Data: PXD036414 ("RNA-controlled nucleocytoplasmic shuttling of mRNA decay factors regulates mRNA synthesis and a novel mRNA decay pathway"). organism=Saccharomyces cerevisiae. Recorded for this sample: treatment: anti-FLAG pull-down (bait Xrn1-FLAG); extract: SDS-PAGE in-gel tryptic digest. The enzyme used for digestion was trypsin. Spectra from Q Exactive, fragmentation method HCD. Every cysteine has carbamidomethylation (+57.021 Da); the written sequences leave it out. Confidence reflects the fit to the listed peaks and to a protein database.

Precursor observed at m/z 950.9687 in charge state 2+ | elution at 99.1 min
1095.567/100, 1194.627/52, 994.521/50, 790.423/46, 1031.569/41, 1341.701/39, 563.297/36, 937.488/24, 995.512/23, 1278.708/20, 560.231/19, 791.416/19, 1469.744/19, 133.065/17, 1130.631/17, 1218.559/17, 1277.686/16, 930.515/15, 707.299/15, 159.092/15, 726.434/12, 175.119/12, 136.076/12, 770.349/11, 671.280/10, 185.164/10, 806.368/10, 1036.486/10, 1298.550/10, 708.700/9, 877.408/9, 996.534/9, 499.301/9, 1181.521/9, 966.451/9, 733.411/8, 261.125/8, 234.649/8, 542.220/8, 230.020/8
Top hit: SSEGAQFVTGFGGIGAM(ox)LR, almost certain
PTMs: oxidation on M17; Chemical formula: C82H129N23O27S; Calculated monoisotopic mass: 1899.9149 Da; Error: +4.2 ppm; Source protein: Eukaryotic peptide chain release factor subunit 1 (SUP45, P12385); Position in protein: 391-409; Observed mass: 1899.923 Da; Stretches of unproven order: S1-A5, G12-I14, G15-L18
Ion assignments: y1 = 175.12, int(M(ox)L) = 261.13, y5-CH4SO = 499.30, b6-H2O = 542.22, b6 = 560.23, y5 = 563.30, b7 = 707.30, y8 = 790.42, b8 = 806.37, y10-CH4SO = 930.52, y9 = 937.49, y10 = 994.52, y11-CH4SO = 1031.57, y11 = 1095.57, y12-CH4SO = 1130.63, y12 = 1194.63, y13 = 1341.70, y14 = 1469.74